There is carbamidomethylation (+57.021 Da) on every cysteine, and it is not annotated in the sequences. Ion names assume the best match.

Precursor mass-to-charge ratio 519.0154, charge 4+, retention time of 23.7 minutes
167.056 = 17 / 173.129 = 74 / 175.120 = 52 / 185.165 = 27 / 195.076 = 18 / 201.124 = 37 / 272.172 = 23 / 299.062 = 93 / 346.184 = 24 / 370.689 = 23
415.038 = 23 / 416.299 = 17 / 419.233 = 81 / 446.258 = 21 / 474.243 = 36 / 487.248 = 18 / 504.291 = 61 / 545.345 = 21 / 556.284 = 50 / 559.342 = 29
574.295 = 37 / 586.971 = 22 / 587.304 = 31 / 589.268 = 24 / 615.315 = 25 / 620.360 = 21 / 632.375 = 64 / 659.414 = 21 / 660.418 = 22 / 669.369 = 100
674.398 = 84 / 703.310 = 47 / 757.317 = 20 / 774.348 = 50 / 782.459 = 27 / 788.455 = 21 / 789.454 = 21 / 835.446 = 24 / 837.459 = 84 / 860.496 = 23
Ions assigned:
m/z 175.120: y1
m/z 416.299: y3
m/z 545.345: y4
m/z 615.315: y15^3+
m/z 632.375: y5
Top candidate: TQDDLM[Oxidation]KHQTNISELKR
Est. probability: 90%
Theoretical neutral mass: 2072.0321 Da; Intensity explained: 12%; Backbone bonds with an ion: 5 of 16; Protein's organism: Homo sapiens; Precursor neutral mass: 2072.032 Da; Stretches of unproven order: T1-Q2, D3-I12, L15-K16

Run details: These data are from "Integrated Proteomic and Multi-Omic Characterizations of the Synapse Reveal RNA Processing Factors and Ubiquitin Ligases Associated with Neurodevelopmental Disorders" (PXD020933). Species listed for the study: Homo sapiens and Mus musculus. Experimental condition: strain: hiPSC-derived induced neurons; material: induced neurons; time: 3 weeks; extract: postsynaptic density fraction. Digestion was done with trypsin. Which instrument and fragmentation? Q Exactive and HCD.